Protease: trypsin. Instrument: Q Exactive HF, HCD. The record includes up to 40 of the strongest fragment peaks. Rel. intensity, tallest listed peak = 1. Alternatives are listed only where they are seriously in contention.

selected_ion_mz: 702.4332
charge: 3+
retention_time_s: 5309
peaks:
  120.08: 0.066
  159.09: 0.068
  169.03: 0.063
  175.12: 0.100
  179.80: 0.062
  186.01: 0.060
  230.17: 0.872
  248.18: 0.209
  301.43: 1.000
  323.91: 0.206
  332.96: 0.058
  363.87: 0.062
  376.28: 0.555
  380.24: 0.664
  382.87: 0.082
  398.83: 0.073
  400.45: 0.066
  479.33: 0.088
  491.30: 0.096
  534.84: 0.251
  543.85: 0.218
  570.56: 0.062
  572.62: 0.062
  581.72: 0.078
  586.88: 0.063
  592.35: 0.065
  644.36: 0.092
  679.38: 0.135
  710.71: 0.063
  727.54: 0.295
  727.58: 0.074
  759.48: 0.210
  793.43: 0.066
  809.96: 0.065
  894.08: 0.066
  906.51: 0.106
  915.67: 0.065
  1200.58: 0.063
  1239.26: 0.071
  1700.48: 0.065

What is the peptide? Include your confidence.
[TMT6plex]-K[TMT6plex]GDILTLLNSTN[Deamidated]K[TMT6plex] (high)

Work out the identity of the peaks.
[(376.28, "y1"), (491.30, "y2"), (592.35, "y3"), (679.38, "y4"), (793.43, "y5"), (906.51, "y6"), (759.48, "b3"), (380.24, "b3^2+"), (543.85, "b6^2+"), (534.84, "b6-H2O^2+"), (230.17, "tag ion")]

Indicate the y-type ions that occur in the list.
y1, y2, y3, y4, y5 and y6.